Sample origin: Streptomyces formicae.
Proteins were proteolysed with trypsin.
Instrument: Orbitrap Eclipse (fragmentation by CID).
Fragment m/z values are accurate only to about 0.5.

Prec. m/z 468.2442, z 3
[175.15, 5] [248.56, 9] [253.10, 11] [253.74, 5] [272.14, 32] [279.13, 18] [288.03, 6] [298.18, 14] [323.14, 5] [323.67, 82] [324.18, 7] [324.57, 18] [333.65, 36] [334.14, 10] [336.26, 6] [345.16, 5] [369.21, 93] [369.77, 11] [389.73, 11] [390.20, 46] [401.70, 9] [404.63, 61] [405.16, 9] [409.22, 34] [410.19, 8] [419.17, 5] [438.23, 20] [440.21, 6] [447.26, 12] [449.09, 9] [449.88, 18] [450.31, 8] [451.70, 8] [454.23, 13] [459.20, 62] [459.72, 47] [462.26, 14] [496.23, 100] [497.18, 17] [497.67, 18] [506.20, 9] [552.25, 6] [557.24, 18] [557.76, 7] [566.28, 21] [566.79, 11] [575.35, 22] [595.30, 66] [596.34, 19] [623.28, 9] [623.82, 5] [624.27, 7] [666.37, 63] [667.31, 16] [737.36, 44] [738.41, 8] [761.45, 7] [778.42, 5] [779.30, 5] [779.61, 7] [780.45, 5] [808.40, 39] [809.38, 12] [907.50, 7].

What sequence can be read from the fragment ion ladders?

Neutral precursor mass: 1401.711 Da, from m/z 468.2442 at charge 3+.

The y ions, taken from the C-terminus, build up from water plus a proton (19.018):
y1 175.15: +156.13 = R
y2 272.14: +96.99 = P
y3 409.22: +137.08 = H
y4 496.23: +87.01 = S
y5 595.30: +99.07 = V
y6 666.37: +71.07 = A
Last y ion to MH+: 736.35 = possibly K(+304.21), after taking off the terminal +304.21

From the N-terminus, the b series, with one proton (1.007) as its origin:
b? 419.17: +418.16 = possibly N, or G + G, after taking off the terminal +304.21
b? 506.20: +87.03 = S
b? 808.40: +302.20 = unidentified residues
b? 907.50: +99.10 = V

Given the precursor mass, the b ion at 506.20 and the y ion at 666.37 break bonds that are 231.16 apart: a gap (could be A + C(+57.02), in either order)

The steps fix [418.16]S[231.16]AVSHPR, where a mass stands for residues that they leave open.

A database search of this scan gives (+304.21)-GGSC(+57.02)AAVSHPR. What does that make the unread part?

418.16 = (+304.21)-GG (calculated 418.250)
231.16 = C(+57.02)A (calculated 231.068)
Its calculated mass is 1401.711 Da, and the precursor gives 1401.711.

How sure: high
Labelled peaks: 175.15 -> y1, 272.14 -> y2, 409.22 -> y3, 496.23 -> y4, 595.30 -> y5, 298.18 -> y5^2, 666.37 -> y6, 333.65 -> y6^2, 449.09 -> y8^2, 419.17 -> b2, 506.20 -> b3, 808.40 -> b6, 404.63 -> b6^2, 907.50 -> b7, 454.23 -> b7^2, 497.67 -> b8^2, 566.28 -> b9^2, 440.21 -> y8-H2O^2, 557.24 -> b9-H2O^2, 369.21 -> y7^2 or b5^2, 737.36 -> y7 or b5, 462.26 -> precursor-H2O^3, 410.19 -> y3 13C, 497.18 -> y4 13C, 596.34 -> y5 13C, 667.31 -> y6 13C, 809.38 -> b6 13C